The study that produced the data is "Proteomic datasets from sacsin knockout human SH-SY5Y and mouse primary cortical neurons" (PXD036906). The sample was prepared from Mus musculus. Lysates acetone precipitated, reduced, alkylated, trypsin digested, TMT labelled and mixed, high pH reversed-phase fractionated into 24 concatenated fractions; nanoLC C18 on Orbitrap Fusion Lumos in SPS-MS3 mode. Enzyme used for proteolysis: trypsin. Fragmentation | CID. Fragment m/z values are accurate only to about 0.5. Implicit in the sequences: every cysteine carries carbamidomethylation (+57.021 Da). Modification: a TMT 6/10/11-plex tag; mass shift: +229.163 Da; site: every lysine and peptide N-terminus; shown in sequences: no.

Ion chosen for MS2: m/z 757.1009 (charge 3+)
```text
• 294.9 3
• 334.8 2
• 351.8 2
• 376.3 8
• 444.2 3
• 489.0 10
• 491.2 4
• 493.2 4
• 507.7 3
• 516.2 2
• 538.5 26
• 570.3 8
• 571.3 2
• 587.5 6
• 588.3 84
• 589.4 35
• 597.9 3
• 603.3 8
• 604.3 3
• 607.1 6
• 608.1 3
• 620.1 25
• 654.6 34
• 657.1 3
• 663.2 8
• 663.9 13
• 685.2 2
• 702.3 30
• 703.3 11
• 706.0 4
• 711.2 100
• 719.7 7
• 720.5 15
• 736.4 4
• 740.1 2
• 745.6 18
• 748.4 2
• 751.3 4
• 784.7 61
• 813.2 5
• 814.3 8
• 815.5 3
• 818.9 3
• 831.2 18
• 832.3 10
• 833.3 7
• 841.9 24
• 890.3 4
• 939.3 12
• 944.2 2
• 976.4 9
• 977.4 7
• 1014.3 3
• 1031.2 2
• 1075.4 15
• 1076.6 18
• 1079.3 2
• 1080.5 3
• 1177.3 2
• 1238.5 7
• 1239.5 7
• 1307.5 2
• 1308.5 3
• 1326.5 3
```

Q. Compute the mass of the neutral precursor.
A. The calculation (m/z − 1.00728) × 3 returns 2268.281 Da.

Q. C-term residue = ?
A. Lysine (K)

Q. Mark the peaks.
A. y1 376.3, b6++ 489.0, y2 491.2, y7++ 516.2, b7++ 538.5, y3-H2O 570.3, y3 588.3, y3 isotope 589.4, y8++ 597.9, b3 603.3, b3 isotope 604.3, b8++ 620.1, b9-H2O++ 654.6, b9++ 663.9, y4 702.3, y4 isotope 703.3, b10-H2O++ 711.2, b11++ 784.7, y5-NH3 814.3, y5 831.2, y5 isotope 832.3, b12++ 841.9, b6 976.4, b6 isotope 977.4, b7 1075.4, b8 1238.5

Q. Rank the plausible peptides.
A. LFLPLYVYSLENPDK [99%]